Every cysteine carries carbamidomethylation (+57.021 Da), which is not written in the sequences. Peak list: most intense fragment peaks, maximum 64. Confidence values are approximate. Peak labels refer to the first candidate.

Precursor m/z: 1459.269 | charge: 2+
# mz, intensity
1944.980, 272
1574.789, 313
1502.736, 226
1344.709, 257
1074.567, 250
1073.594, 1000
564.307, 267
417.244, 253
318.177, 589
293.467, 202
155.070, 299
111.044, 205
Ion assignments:
m/z 318.177: y3 +NGK
m/z 417.244: y4 +V
m/z 564.307: y5 +F
m/z 1073.594: y10
m/z 1344.709: b15
Sequences that fit:
* ALAAGASTAM[Oxidation]LGSLLAGTAEAPGELIFVNGK (possible, 50%)
* ALAAGASTAMLGSLLAGTAESPGELIFVNGK (unlikely, 10%)
* something unlisted (possible, 40%)
Another sequence also explains some of the peaks.
Measured neutral mass: 2916.523 Da

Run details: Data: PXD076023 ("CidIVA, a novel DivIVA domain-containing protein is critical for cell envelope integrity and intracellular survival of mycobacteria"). FLAG immunoprecipitation from cell lysates; reduction with TCEP, alkylation with iodoacetamide, trypsin digestion 16 h at 37 °C, C18 cleanup; LC-MS/MS on Orbitrap, Proteome Discoverer results. The sample: organism: Mycobacterium smegmatis; material: cell lysate immunoprecipitate; treatment: anti-FLAG pull-down; time: 12 h growth. Proteolysis was carried out with trypsin. Spectra from orbitrap, fragmentation method HCD.